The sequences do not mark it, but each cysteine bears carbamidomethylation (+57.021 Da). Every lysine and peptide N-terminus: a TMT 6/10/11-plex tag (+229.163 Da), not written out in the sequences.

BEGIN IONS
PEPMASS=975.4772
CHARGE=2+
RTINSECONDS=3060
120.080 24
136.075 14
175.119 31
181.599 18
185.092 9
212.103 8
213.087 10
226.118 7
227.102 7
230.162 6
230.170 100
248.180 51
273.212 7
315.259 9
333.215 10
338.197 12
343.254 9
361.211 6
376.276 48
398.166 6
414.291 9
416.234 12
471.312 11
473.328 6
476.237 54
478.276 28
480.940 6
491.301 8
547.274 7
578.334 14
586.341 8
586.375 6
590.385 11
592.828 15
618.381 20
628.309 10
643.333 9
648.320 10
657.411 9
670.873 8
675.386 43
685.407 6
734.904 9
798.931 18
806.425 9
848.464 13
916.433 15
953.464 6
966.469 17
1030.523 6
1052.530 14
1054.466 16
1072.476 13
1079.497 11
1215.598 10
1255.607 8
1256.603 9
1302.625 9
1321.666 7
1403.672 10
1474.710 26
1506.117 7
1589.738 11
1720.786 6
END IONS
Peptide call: MDATSYSSIASEFGVR (prob. 99%)
Elemental formula: C81[13C]4H133N20[15N]O29S | Precursor mass error: -0.2 ppm | Intensity explained: 44% | Observed mass: 1948.940 Da | Stretches of unproven order: I9-A10, S11-E12, F13-V15
What each peak is: {"120.080": "Imm-F", "136.075": "Imm-Y", "175.119": "y(1)", "230.170": "intact tag", "333.215": "a(1)", "361.211": "b(1)", "476.237": "b(2)", "478.276": "y(4)", "547.274": "b(3)", "648.320": "b(4)", "966.469": "precursor-H2O^2", "1052.530": "y(10)", "1054.466": "b(8)-H2O", "1072.476": "b(8)", "1215.598": "y(11)", "1256.603": "b(10)", "1302.625": "y(12)", "1403.672": "y(13)", "1474.710": "y(14)", "1589.738": "y(15)"}

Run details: Species sampled: Rattus norvegicus. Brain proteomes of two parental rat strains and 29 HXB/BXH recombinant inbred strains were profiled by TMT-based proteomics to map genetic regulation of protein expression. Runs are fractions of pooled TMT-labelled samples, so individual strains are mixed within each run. Sample details: material: whole brain. The protease used was trypsin. MS instrument: Orbitrap Fusion | fragmentation: HCD.